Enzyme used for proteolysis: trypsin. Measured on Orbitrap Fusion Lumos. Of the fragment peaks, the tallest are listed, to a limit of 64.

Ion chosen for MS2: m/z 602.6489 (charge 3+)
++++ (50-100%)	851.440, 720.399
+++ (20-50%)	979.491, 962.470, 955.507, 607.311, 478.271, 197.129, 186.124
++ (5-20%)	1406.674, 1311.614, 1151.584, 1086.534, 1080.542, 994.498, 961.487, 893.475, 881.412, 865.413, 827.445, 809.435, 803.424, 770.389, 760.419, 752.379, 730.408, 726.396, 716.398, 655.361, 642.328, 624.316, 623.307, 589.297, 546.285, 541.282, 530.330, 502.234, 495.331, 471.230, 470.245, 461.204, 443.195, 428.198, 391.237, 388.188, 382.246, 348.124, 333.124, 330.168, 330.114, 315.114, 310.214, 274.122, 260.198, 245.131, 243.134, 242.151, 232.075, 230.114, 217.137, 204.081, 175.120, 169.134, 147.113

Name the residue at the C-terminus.
Lysine, symbol K.

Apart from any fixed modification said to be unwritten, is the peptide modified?
Yes, the peptide bears carbamidomethylation on C6.

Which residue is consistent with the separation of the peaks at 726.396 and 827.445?
The separation is 101.049, consistent with threonine (T) at residue mass 101.048.

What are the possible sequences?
{"GKPVIC[Carbamidomethyl]ATQMLESMIK": 0.99}

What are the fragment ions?
y7 = 851.440, y6 = 720.399, y5 = 607.311, y4 = 478.271, internal PV = 197.129, y8-NH3 = 962.470, y8 = 979.491, b2 = 186.124, b9 = 955.507, y8-H2O = 961.487, internal PV-CO = 169.134, b5 = 495.331, y2 = 260.198, internal PVI = 310.214, internal MLES = 461.204, y1 = 147.113, b8-H2O = 809.435, y5-H2O = 589.297, b6 = 655.361, y10 = 1151.584, b7 = 726.396, internal PVIC[Carbamidomethyl] = 470.245, b8 = 827.445, y9 = 1080.542, y3 = 391.237, internal PVIC[Carbamidomethyl]AT = 642.328, internal PVIC[Carbamidomethyl]A = 541.282, internal ML = 245.131, internal LES = 330.168, internal ML-CO = 217.137, internal C[Carbamidomethyl]A = 232.075, internal LE = 243.134, internal TQ = 230.114, internal ESM = 348.124, internal C[Carbamidomethyl]AT = 333.124, y11 = 1311.614, b4 = 382.246, internal ESM-H2O = 330.114, internal C[Carbamidomethyl]AT-H2O = 315.114, internal IC[Carbamidomethyl] = 274.122, internal QMLE = 502.234, internal C[Carbamidomethyl]A-CO = 204.081

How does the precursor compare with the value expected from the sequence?
The theoretical m/z is 602.6489, which gives an error of 0.0 ppm.

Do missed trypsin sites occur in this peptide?
None present.

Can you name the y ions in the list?
y1, y2, y3, y4, y5, y6, y7, y8, y9, y10 and y11.